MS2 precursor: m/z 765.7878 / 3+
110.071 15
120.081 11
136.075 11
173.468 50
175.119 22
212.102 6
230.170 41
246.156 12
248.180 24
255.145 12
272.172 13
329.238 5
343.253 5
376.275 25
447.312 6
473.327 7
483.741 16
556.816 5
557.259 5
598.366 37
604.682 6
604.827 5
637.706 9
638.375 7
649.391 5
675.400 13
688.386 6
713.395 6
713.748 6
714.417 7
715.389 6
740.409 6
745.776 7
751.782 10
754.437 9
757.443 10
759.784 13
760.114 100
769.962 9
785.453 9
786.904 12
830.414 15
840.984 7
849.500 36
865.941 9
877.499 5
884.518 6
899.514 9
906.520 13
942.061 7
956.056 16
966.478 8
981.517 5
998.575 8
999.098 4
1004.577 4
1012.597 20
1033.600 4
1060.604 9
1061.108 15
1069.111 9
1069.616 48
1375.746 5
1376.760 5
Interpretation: [TMT6plex]-LREELQNLK[TMT6plex]DNVIPR
Probability: 0.99
Error: -2.6 ppm | Intensity explained: 45% | Backbone bonds with an ion: 10 of 14 | Species: Chaetomium thermophilum | Neutral mass: 2294.342 Da
Peaks accounted for:
p-NH3³⁺	760.11
intact tag	230.17
y5	598.37
b10²⁺	849.50
y1	175.12
b13²⁺	1012.60
b12²⁺	956.06
y2	272.17
b11²⁺	906.52
p-H2O³⁺	759.78
y2-NH3	255.15
b4	757.44
y11²⁺	769.96
b6	998.58
b10-NH3²⁺	840.98
y6	713.40
b4-NH3	740.41
b7²⁺	556.82
b1	343.25
y9²⁺	649.39

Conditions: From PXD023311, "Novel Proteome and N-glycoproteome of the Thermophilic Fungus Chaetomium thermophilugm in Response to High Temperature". Sample from Thermochaetoides thermophila. Sample details: strain: CGMCC 3.17990; material: mycelium; medium: CCM medium; time: 3 days growth; temperature: 30, 50 and 55 °C mixed in one TMT set; fraction: 3. The digest was prepared with trypsin. Spectra were acquired by HCD fragmentation; the instrument was Q Exactive Plus.